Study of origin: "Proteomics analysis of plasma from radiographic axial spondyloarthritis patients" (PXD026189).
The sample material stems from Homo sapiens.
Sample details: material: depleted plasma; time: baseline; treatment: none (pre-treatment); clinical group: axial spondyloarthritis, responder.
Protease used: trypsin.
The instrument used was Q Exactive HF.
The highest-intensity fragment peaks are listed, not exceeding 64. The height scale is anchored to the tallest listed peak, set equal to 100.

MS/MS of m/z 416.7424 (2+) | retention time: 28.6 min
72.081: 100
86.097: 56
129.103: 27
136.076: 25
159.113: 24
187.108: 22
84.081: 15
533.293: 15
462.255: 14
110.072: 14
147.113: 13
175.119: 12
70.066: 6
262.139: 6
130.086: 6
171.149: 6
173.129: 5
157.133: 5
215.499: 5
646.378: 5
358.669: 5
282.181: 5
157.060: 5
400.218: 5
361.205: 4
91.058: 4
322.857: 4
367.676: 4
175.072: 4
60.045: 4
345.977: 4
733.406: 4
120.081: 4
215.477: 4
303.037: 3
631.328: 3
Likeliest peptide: VSLATVDK
Match probability: 99%
Modified residues: none; Mass error: +0.1 ppm; Explained intensity: 72%; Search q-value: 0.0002; Protein match: Selenoprotein P (SELENOP, P49908); Stretches of unproven order: none
Peak identities: 147.11 is y1, 262.14 is y2, 361.21 is y3, 462.26 is y4, 533.29 is y5, 646.38 is y6, 733.41 is y7, 187.11 is b2, 129.10 is y1-18, 130.09 is y1-17, 282.18 is b3-18, 159.11 is a2, 60.05 is imm S, 72.08 is imm V, 84.08 is imm K-17, 86.10 is imm L/I